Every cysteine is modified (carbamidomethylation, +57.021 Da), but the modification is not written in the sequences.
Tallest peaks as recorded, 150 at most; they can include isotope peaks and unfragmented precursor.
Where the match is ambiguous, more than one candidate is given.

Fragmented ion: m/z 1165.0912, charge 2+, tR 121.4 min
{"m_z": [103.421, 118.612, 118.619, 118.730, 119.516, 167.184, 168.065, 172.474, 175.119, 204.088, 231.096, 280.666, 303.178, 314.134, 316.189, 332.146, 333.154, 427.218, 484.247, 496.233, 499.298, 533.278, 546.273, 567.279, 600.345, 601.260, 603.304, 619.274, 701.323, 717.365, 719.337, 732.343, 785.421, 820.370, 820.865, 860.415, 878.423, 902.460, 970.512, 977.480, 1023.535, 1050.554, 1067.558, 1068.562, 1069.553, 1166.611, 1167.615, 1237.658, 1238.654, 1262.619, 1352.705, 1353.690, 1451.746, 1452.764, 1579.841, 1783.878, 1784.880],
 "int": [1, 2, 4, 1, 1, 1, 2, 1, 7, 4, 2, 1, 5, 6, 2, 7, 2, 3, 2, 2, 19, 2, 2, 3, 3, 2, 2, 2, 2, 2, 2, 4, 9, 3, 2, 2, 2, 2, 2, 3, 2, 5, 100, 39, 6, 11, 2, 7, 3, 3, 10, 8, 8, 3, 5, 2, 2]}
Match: TETITGFQVDAVPANGQTPVQR (very strong)
Mods: none; Elemental formula: C100H161N29O35; Theoretical neutral mass: 2328.1710 Da; Error: -1.3 ppm; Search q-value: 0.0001; Protein match: Fibronectin (FN1, G7N8U7); Measured neutral mass: 2328.168 Da
Labelled peaks: 1067.56 y10, 1068.56 y10 13C, 499.30 y4, 1352.71 y13, 785.42 y7, 1451.75 y14, 332.15 b3, 1237.66 y12, 175.12 y1, 314.13 b3-H2O, 303.18 y2, 1579.84 y15, 1050.55 y10-NH3, 732.34 b7-H2O, 600.35 y5, 977.48 b9, 427.22 b4-H2O, 1262.62 b12, 1238.65 y12 13C, 860.42 b8-H2O, 231.10 b2, 603.30 b6, 1783.88 y17, 1784.88 y17 13C, 878.42 b8, 970.51 y9, 546.27 b5, 333.15 int(GFQ), 717.37 y14-H2O^2, 316.19 int(TIT)

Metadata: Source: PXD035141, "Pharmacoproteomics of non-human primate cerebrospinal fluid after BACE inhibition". Organism(s): Macaca mulatta. Sample conditions: material: cerebrospinal fluid. The digest was prepared with trypsin. Tandem mass spectra were obtained on Q Exactive by means of HCD fragmentation.